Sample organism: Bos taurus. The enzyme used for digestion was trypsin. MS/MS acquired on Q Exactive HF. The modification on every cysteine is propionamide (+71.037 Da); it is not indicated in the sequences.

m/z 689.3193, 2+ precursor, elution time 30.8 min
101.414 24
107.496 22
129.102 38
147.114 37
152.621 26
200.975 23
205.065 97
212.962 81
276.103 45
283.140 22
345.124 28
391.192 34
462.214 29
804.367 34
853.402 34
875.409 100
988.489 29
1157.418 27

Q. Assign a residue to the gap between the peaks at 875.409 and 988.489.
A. The match is leucine or isoleucine (L/I): gap 113.080, residue mass 113.084.

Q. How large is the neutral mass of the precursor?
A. It comes to 1376.624 Da, via (m/z − 1.00728) × 2.

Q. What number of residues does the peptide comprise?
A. 13 residues.

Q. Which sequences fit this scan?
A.
1) M[Oxidation]GANIANEVADEK | confident, 99%

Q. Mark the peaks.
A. 147.114: y1; 462.214: y4; 804.367: y7; 875.409: y8; 988.489: y9; 205.065: b2; 276.103: b3; 129.102: y1-H2O

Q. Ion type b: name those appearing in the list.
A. b2 and b3.

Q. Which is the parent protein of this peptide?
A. Glycerol-3-phosphate dehydrogenase [NAD(+)], cytoplasmic (GPD1, Q5EA88), residues 148 to 160.

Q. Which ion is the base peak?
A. Assignment for m/z 875.409: y8, i.e. the last 8 residues (ANEVADEK), charge 1+.

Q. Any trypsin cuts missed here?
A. Zero.